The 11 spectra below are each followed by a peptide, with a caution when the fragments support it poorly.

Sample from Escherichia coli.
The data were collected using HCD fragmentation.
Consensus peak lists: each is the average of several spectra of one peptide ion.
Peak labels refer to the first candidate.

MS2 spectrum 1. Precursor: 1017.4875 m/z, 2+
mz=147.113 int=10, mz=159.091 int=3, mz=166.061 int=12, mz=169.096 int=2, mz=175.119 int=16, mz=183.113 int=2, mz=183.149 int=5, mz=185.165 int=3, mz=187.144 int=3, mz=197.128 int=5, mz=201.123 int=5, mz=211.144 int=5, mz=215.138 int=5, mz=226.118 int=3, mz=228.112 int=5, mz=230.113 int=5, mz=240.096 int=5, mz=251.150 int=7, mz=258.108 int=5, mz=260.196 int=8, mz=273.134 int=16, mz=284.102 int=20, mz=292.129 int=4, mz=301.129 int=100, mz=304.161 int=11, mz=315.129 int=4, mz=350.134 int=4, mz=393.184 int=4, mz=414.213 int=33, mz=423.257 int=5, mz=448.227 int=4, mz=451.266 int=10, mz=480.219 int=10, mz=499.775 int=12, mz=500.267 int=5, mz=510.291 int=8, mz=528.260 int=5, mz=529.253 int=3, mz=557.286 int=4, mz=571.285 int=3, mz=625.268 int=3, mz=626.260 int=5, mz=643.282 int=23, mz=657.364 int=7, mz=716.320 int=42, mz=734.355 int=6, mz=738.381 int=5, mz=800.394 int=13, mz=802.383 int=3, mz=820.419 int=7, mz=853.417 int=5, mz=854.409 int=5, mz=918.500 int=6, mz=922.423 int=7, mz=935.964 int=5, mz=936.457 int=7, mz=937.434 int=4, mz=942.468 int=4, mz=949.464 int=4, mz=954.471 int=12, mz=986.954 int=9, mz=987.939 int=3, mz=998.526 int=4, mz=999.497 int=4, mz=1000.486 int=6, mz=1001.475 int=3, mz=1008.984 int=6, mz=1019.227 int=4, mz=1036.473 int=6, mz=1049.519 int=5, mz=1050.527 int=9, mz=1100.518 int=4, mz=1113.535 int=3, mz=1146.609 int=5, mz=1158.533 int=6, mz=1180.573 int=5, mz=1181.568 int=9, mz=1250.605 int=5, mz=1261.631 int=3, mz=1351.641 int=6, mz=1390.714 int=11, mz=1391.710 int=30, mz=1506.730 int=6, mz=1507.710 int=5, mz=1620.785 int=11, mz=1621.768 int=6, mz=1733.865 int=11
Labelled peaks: 147.11 y1 | 183.15 int. PI-CO | 211.14 int. PI | 251.15 int. HL | 260.20 y2 | 273.13 a2 | 301.13 b2 | 414.21 b3 | 423.26 y3 | 480.22 int. HLND | 500.27 a4 | 510.29 y4 | 528.26 b4 | 625.27 b5-H2O | 626.26 b5-NH3 | 643.28 b5 | 657.36 y5 | 802.38 y6-H2O | 820.42 y6 | 853.42 b7 | 854.41 b7 isotope | 935.96 y15++ | 936.46 y15++ isotope | 949.46 y7 | 1008.98 parent-NH3++ | 1050.53 y8 | 1181.57 y9 | 1391.71 y11 | 1506.73 y12 | 1507.71 b12-NH3 | 1620.79 y13 | 1621.77 y13 isotope | 1733.87 y14
Peptide matches:
* YHLNDPIMTQ[Deamidated]YFSYLK [secure, 99%]

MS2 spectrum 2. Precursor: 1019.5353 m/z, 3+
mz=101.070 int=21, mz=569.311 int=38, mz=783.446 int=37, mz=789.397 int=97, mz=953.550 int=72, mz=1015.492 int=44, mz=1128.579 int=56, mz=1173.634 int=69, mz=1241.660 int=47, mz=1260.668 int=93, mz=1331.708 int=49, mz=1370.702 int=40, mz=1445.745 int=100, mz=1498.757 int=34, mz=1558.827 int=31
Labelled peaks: 101.07 Q immonium | 569.31 y5 | 783.45 y7 | 789.40 b6 | 953.55 y9 | 1015.49 b8 | 1128.58 b9 | 1173.63 y11 | 1241.66 b10 | 1260.67 y12 | 1331.71 y13 | 1370.70 b11 | 1445.75 y14 | 1498.76 b12 | 1558.83 y15
Peptide matches:
* YNRNQLPELIEQINASGYGLTLGVHTR [secure, 99%]

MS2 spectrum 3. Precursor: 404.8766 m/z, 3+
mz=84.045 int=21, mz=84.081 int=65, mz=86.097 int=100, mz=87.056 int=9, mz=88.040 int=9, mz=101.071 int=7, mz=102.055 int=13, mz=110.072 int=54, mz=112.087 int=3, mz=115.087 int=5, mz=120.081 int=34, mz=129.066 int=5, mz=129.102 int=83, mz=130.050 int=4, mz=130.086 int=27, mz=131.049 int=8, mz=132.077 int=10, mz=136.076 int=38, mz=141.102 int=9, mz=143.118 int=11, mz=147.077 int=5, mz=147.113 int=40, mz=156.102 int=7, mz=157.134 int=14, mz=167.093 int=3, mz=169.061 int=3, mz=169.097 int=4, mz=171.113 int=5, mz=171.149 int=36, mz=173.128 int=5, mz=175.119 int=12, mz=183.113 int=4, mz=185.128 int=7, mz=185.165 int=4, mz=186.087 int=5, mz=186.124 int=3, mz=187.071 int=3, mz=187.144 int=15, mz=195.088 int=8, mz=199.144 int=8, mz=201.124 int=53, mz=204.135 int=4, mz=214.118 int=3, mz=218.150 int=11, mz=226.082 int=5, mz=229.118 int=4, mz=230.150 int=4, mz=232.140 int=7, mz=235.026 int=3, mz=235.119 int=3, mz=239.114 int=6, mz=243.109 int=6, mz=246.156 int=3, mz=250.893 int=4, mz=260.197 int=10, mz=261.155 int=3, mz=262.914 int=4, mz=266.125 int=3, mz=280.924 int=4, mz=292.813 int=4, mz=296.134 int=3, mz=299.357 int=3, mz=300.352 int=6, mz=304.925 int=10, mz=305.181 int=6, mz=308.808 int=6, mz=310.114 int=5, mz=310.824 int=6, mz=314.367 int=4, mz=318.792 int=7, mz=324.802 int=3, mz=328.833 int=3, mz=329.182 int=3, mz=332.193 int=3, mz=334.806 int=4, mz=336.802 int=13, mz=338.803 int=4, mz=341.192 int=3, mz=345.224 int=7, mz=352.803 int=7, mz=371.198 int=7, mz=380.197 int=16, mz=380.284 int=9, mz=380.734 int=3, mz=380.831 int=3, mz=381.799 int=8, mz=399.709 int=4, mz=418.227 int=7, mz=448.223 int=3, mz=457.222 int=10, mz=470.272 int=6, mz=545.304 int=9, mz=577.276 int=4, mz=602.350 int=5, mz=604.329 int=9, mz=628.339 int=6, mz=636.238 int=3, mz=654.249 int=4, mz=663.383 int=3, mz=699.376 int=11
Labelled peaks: 84.05 Q-NH3 immonium | 84.08 K-NH3 immonium | 87.06 N immonium | 101.07 Q immonium | 110.07 H immonium | 129.10 y1-H2O | 130.09 y1-NH3 | 147.11 y1 | 171.15 a2 | 199.14 b2 | 201.12 y2-NH3 | 218.15 y2 | 305.18 y3
Peptide matches:
* VVNQAC[Carbamidomethyl]HVSAK [probable, 90%]

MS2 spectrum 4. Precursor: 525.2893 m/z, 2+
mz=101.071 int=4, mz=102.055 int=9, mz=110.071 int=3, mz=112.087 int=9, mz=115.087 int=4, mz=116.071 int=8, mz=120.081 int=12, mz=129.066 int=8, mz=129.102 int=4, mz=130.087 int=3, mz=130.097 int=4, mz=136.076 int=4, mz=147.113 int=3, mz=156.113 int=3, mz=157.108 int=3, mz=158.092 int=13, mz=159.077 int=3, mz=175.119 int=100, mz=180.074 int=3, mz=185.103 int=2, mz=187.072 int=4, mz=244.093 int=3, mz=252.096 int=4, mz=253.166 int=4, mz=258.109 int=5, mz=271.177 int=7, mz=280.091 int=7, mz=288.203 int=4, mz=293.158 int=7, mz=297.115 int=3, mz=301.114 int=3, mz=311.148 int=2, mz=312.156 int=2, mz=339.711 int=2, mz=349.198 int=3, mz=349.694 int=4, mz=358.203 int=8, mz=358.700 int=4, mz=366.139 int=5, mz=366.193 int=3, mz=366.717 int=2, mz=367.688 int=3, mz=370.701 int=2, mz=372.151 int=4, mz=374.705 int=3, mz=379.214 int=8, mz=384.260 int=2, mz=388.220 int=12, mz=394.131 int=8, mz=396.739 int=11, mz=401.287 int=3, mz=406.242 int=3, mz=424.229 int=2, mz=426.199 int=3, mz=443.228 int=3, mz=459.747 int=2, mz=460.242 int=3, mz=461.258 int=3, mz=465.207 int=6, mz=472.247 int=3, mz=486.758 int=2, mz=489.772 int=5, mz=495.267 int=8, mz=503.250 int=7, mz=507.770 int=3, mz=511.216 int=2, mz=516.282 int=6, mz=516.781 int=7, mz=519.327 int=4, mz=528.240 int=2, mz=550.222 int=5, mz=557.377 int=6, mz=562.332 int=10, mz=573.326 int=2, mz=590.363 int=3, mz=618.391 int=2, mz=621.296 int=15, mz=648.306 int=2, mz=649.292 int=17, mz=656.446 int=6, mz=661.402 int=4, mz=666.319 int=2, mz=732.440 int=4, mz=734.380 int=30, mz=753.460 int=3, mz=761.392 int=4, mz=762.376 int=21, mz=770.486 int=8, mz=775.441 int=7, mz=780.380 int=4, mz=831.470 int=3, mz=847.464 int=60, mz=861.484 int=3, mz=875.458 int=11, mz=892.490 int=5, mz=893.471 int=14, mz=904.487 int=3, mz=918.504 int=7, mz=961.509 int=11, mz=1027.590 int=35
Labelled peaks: 101.07 a2 | 112.09 R-NH3 immonium | 129.07 b2 | 157.11 y1-H2O | 158.09 y1-NH3 | 175.12 y1 | 252.10 a3 | 271.18 y2-NH3 | 280.09 b3 | 288.20 y2 | 366.14 a4 | 384.26 y3-NH3 | 394.13 b4 | 401.29 y3 | 461.26 y8++ | 489.77 y9++ | 516.28 parent-H2O++ | 516.78 parent-NH3++ | 550.22 b6 | 557.38 y5 | 621.30 a7 | 649.29 b7 | 656.45 y6 | 734.38 a8 | 753.46 y7-NH3 | 762.38 b8 | 770.49 y7 | 847.46 a9 | 875.46 b9 | 904.49 y8-NH3 | 961.51 y9-NH3
Peptide matches:
* AGENVGVLLR with a sodium ion in place of a proton (+21.982 Da) (unlocalised) [secure, 99%]

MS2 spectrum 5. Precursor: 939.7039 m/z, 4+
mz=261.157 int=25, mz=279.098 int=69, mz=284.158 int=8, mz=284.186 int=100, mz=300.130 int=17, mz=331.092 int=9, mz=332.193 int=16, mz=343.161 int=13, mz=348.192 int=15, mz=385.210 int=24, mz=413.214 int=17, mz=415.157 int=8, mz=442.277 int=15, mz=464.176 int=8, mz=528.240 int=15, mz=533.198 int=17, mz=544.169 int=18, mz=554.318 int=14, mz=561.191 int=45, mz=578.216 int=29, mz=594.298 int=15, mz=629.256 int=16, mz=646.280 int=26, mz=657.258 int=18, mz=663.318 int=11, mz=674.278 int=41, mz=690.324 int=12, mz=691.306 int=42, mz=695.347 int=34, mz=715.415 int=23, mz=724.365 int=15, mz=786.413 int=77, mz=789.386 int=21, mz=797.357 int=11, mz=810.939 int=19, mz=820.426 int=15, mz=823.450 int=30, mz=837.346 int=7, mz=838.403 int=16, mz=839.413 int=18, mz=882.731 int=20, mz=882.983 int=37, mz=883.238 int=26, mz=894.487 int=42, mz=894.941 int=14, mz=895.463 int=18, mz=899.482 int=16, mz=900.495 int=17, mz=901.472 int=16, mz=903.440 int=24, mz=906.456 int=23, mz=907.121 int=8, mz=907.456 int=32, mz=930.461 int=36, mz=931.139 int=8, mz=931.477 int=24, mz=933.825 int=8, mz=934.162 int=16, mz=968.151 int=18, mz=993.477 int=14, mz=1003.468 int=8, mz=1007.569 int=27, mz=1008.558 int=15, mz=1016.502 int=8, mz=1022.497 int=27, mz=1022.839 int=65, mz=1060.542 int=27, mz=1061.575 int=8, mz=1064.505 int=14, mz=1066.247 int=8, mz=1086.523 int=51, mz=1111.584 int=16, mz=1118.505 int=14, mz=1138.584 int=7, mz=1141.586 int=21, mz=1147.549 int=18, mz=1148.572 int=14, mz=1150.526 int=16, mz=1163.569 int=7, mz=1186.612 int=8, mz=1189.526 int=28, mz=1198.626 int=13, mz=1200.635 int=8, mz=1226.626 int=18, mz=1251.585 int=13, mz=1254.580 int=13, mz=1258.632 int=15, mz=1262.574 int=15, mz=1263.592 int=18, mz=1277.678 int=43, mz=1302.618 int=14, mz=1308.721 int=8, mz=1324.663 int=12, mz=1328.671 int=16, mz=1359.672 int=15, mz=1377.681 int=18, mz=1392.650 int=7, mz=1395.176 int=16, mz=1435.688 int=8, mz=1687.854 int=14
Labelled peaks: 261.16 y2 | 279.10 b2 | 300.13 int. ANN | 332.19 y3 | 348.19 int. YLA | 413.21 int. ANNI | 415.16 int. DANN | 464.18 b4 | 561.19 b5-NH3 | 578.22 b5 | 663.32 a6 | 674.28 b6-NH3 | 691.31 b6 | 724.37 y7 | 820.43 y15++ | 837.35 b7-NH3 | 838.40 y8 | 906.46 y17++ | 930.46 y26+++ | 968.15 y27+++ | 1022.50 y28+++ | 1022.84 y28+++ isotope | 1086.52 y10 | 1262.57 b23-H2O++ | 1328.67 y12 | 1359.67 y25++ | 1395.18 y26++
Peptide matches:
* YDANNIYLAAN[Deamidated]YGETRNATPITNKFTNTSGFANK [favoured, 80%]
* YDANNIYLAANYGETRN[Deamidated]ATPITNKFTNTSGFANK [outside chance, 10%]
The doubt is over which residue is modified.

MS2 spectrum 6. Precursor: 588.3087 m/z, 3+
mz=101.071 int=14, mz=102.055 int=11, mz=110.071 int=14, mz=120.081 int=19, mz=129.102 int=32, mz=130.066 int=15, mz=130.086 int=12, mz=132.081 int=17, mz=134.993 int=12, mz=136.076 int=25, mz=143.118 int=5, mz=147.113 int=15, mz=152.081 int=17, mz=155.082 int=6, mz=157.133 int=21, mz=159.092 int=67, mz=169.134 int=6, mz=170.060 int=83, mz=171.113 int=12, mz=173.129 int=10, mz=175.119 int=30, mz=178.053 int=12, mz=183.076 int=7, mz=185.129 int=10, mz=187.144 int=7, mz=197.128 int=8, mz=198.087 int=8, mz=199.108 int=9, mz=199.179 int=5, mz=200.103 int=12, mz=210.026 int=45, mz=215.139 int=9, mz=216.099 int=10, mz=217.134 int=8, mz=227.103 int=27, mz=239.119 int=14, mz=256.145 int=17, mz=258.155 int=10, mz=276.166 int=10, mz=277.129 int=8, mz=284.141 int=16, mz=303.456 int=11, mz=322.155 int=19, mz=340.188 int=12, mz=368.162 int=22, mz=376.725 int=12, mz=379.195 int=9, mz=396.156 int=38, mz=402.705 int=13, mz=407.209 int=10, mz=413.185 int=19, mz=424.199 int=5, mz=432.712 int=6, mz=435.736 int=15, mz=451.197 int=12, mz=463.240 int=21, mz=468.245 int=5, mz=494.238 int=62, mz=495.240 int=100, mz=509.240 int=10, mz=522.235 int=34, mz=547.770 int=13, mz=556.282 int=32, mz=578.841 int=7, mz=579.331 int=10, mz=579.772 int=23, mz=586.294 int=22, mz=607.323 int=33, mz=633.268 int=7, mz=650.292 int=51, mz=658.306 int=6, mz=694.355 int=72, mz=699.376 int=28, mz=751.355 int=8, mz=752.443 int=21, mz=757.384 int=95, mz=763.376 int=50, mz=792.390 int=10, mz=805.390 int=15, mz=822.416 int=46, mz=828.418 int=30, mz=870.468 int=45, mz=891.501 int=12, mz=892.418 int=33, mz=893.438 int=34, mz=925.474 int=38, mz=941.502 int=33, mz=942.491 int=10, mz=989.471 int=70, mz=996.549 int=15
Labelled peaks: 101.07 Q immonium | 102.06 E immonium | 175.12 y1 | 258.16 y2-H2O | 276.17 y2 | 379.20 b7++ | 402.71 y7-H2O++ | 407.21 y3 | 435.74 b8++ | 494.24 y4 | 607.32 y5 | 694.36 y6 | 757.38 b7 | 805.39 y7-NH3 | 822.42 y7 | 870.47 b8 | 941.50 b9 | 942.49 b9 isotope
Peptide matches:
* VVRSDAELAQSISMTR [secure, 99%]

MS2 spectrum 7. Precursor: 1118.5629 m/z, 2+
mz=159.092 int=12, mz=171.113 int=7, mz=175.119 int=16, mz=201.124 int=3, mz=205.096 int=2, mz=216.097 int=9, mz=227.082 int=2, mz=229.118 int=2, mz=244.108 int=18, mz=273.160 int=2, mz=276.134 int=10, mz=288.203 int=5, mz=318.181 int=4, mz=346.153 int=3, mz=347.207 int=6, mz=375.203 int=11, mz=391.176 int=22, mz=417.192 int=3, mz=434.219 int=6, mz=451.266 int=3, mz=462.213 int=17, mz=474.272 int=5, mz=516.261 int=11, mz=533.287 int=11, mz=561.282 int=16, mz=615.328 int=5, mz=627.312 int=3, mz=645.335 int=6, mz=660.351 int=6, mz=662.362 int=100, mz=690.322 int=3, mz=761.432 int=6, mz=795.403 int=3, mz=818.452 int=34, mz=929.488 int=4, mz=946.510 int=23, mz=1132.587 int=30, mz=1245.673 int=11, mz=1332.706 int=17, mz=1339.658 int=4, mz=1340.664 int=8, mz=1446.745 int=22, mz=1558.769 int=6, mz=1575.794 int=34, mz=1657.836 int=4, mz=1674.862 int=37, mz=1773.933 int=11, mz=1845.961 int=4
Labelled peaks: 159.09 W immonium | 171.11 int. AV | 175.12 y1 | 201.12 int. SL | 205.10 int. GF | 229.12 int. VE | 244.11 b2 | 276.13 int. GFA | 288.20 y2 | 318.18 int. FAV | 375.20 int. GFAV | 391.18 b3 | 434.22 a4 | 451.27 y3 | 462.21 b4 | 533.29 a5 | 561.28 b5 | 645.34 y5-NH3 | 660.35 b6 | 662.36 y5 | 761.43 y6 | 818.45 y7 | 929.49 y8-NH3 | 946.51 y8 | 1132.59 y9 | 1245.67 y10 | 1332.71 y11 | 1558.77 y13-H2O | 1657.84 y14-H2O | 1845.96 y16
Peptide matches:
* WGFAVVEN[Deamidated]SLWQGVPNYLR [secure, 99%]

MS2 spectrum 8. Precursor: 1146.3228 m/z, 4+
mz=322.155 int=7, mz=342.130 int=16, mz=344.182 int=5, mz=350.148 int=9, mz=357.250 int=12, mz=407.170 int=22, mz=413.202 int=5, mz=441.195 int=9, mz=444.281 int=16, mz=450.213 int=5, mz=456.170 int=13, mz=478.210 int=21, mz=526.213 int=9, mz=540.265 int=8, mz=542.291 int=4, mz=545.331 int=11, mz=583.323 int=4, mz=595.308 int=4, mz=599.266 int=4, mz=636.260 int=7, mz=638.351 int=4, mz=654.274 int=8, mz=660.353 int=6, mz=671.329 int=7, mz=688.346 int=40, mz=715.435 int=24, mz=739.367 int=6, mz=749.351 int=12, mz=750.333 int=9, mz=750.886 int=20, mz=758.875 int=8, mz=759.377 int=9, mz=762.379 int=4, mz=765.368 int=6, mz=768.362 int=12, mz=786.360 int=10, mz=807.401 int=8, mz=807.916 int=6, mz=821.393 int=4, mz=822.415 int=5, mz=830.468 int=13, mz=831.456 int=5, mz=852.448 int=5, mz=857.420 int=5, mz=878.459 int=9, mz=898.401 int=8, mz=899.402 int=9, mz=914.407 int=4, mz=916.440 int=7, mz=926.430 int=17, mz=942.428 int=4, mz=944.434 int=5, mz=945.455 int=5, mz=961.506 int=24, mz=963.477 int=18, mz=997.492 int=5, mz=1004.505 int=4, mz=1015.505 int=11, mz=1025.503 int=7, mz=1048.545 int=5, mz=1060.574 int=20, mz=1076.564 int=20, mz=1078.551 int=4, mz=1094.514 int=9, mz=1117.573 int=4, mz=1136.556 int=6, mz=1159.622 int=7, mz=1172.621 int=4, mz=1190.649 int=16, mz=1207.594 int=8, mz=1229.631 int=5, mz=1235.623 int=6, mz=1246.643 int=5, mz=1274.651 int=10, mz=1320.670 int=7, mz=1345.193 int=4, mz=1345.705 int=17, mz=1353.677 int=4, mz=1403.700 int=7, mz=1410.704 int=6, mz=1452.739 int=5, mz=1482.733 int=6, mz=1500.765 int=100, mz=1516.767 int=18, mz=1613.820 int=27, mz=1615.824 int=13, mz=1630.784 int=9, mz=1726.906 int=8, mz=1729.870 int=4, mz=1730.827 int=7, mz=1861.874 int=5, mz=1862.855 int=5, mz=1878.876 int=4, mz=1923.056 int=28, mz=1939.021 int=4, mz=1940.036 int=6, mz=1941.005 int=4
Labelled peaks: 322.16 a2 | 342.13 int. PED | 344.18 int. TLE | 350.15 b2 | 357.25 y3 | 407.17 b3 | 441.20 int. PEDV | 444.28 y4 | 450.21 a4 | 456.17 int. PDDQ | 478.21 b4 | 540.27 int. PEDVV | 545.33 y5 | 660.35 a6 | 688.35 b6 | 715.44 y7 | 750.89 y14++ | 830.47 y8 | 916.44 b8 | 961.51 y9 | 997.49 b9-H2O | 1015.51 b9 | 1060.57 y10 | 1159.62 y11 | 1229.63 b11 | 1274.65 y12 | 1403.70 y13 | 1482.73 y14-H2O | 1500.77 y14 | 1613.82 y15 | 1726.91 y16 | 1730.83 b16 | 1923.06 y18
Peptide matches:
* YWGAPIPMVTLEDGTVM[Oxidation]P[Oxidation]TPDDQLPVILPEDVVMDGITSPIK [uncertain, 45%]
* YWGAPIPMVTLEDGTVM[Oxidation]PTP[Oxidation]DDQLPVILPEDVVMDGITSPIK [uncertain, 45%]
* YWGAPIPMVTLEDGTVM[Oxidation]PTPDDQLP[Oxidation]VILPEDVVMDGITSPIK [outside chance, 5%]
The doubt is over which residue is modified.

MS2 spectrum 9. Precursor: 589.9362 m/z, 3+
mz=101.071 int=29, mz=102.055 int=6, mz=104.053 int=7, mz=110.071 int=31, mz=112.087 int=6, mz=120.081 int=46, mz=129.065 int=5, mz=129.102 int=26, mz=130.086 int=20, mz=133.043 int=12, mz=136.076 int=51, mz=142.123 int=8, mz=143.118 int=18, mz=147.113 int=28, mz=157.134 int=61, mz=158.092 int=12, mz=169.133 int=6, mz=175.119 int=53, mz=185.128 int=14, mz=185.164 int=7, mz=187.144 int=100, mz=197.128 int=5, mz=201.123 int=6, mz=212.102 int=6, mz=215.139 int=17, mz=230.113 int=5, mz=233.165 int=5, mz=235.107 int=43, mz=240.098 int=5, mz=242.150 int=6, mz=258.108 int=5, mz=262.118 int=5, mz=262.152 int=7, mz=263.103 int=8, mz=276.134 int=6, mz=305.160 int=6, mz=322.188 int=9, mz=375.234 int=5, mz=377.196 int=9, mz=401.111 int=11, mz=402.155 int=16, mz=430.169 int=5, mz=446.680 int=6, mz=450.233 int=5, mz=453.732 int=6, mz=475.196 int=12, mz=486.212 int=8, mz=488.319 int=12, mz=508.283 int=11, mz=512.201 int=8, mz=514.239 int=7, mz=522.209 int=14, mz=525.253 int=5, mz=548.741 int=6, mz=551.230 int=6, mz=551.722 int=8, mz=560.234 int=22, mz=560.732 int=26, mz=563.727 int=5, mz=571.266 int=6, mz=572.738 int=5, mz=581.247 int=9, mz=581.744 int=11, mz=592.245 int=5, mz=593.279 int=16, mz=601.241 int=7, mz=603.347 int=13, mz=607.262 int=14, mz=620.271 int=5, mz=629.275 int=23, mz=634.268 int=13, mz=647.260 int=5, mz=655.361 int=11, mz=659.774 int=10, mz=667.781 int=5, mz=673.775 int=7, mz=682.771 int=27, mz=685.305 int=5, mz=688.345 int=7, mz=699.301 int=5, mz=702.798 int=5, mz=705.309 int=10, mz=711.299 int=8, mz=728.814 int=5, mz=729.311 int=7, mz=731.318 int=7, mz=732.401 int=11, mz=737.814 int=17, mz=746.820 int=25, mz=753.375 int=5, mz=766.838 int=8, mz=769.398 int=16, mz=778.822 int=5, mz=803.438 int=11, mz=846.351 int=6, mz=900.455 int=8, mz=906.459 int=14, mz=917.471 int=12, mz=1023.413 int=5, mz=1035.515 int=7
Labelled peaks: 101.07 Q immonium | 102.06 E immonium | 104.05 M immonium | 110.07 H immonium | 112.09 R-NH3 immonium | 120.08 F immonium | 133.04 C(cam) immonium | 157.13 a2 | 158.09 y1-NH3 | 175.12 y1 | 185.13 b2 | 305.16 y2-NH3 | 322.19 y2 | 453.73 y7++ | 486.21 int. HNFS | 508.28 y4 | 655.36 y5 | 769.40 y6 | 906.46 y7 | 1035.52 y8
Peptide matches:
* ALQEC[Carbamidomethyl]MQ[Deamidated]HNFSVFR [favoured, 80%]
* ALQ[Deamidated]EC[Carbamidomethyl]MQHNFSVFR [outside chance, 20%]
The doubt is over which residue is modified.

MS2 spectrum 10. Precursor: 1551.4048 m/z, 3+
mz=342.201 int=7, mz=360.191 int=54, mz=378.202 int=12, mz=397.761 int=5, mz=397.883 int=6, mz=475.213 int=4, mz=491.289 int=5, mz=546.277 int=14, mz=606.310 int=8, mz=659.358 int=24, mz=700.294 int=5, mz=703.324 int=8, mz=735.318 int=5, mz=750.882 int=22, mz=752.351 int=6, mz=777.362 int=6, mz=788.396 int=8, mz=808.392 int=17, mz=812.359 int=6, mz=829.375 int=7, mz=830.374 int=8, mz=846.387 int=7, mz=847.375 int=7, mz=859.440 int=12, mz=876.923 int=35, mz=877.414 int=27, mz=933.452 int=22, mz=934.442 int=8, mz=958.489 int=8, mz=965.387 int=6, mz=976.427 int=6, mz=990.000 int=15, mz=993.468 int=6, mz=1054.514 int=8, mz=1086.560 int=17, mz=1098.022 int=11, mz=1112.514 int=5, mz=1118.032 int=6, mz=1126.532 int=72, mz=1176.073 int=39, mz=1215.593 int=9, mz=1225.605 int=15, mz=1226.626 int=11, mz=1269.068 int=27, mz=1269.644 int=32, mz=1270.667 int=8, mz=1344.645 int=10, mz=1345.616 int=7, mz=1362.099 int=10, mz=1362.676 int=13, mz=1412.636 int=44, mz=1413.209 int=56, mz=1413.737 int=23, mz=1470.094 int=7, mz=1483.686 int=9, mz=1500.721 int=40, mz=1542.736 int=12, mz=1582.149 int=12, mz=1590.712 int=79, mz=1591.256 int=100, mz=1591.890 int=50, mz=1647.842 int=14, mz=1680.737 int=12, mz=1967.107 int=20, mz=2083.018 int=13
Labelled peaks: 342.20 int. ILD | 360.19 y3 | 378.20 b3 | 491.29 b4 | 546.28 y4 | 606.31 b5 | 659.36 y5 | 703.32 b6-NH3 | 750.88 y12++ | 777.36 b7 | 788.40 y6 | 808.39 y13++ | 846.39 b8-H2O | 847.38 b8-NH3 | 859.44 y7 | 876.92 y14++ | 877.41 y14++ isotope | 933.45 y15++ | 958.49 y8 | 990.00 y16++ | 993.47 b9-H2O | 1054.51 y17++ | 1086.56 y9 | 1098.02 y18++ | 1112.51 b10 | 1118.03 y19-NH3++ | 1126.53 y19++ | 1176.07 y20++ | 1215.59 y10 | 1225.61 y21++ | 1344.65 y11 | 1412.64 y24++ | 1483.69 y12-NH3 | 1500.72 y12 | 1590.71 y28++
Peptide matches:
* YTILDNGSFTSC[Carbamidomethyl]LPGSDTWSVVGSEIIHDREEQVAEIWNAR [secure, 99%]

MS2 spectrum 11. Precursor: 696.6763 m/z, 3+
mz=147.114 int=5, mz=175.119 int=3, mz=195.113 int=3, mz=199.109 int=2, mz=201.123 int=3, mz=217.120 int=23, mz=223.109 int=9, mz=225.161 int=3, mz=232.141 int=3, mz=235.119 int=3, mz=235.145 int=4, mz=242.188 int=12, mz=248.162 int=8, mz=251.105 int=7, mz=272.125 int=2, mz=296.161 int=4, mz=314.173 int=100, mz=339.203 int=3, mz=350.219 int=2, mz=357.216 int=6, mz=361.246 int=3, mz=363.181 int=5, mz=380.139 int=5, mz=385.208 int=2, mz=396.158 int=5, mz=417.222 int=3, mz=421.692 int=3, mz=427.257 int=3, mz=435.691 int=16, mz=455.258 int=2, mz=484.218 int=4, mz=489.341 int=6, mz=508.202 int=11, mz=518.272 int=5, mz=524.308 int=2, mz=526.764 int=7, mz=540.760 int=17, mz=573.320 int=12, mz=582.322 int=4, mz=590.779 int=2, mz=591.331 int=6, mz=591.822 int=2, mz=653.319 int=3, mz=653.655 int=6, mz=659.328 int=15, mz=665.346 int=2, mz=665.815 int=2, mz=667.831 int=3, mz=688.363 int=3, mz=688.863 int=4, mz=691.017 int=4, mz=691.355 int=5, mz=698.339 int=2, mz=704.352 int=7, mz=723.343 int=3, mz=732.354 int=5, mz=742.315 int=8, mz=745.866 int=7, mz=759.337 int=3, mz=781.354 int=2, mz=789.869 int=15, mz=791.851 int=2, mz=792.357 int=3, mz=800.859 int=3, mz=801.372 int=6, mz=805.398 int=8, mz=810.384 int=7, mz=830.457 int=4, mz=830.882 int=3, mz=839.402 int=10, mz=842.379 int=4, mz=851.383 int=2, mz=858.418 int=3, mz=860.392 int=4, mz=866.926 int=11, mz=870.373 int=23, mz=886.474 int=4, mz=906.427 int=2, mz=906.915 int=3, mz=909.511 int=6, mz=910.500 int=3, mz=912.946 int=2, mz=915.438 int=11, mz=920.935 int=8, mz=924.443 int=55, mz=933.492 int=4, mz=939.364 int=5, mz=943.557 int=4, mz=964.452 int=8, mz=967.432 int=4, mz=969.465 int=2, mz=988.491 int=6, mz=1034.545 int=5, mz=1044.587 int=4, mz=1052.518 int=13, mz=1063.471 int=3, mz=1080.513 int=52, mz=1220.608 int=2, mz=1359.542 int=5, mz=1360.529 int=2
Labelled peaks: 175.12 y1 | 232.14 y2 | 417.22 y4 | 518.27 y5 | 667.83 y12++ | 704.35 y6 | 805.40 y7 | 933.49 y8 | 1034.55 y9 | 1220.61 y11
Peptide matches:
* YKFTDVNGETKTWTGQGR [probable, 90%]